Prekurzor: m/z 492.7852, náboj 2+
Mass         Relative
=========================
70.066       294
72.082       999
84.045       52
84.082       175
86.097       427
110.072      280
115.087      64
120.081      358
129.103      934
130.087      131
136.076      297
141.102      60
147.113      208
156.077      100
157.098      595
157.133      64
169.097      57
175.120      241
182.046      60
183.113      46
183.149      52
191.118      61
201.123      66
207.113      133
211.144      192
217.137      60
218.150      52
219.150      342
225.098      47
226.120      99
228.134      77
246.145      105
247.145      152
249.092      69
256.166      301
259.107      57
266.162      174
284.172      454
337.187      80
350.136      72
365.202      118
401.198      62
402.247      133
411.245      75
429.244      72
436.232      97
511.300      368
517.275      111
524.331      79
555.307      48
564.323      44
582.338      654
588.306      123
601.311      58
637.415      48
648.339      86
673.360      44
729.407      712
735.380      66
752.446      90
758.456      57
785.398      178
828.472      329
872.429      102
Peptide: GVVFAGGIHK, confident
Mods: none | Chemical formula: C46H73N13O11 | Theoretical neutral mass: 983.5553 Da | Species: Sordaria macrospora | Neutral mass: 983.556 Da | Residues whose order the peaks leave open: G1-V2, G6-I8
Explained peaks: 147.113 (y1 +K), 284.172 (y2 +H), 511.300 (y5 +GGI), 582.338 (y6 +A), 729.407 (y7 +F), 365.202 (y7(2+)), 828.472 (y8 +V), 157.098 (b2 +GV), 256.166 (b3 +V), 130.087 (y1-NH3), 266.162 (y2-H2O), 129.103 (a2), 219.150 (int(VF-CO)), 228.134 (int(GGI)), 247.145 (int(VF)), 72.082 (imm(V)), 84.082 (imm(K-NH3)), 86.097 (imm(L/I)), 110.072 (imm(H)), 120.081 (imm(F))

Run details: The sample comes from Sordaria macrospora. Conditions of this sample: material: mycelium; medium: Sordaria Westergaard's medium with 50 nM biotin and 40 mg/L arginine; time: 4 days growth; treatment: biotin boost 10 µM, 30 min; extract: biotin affinity purification (Strep-Tactin). Enzyme used for proteolysis: trypsin. Measurements were performed with Q Exactive HF as the instrument. Multiply charged fragments may be listed at their singly charged m/z, since the data were charge-deconvoluted.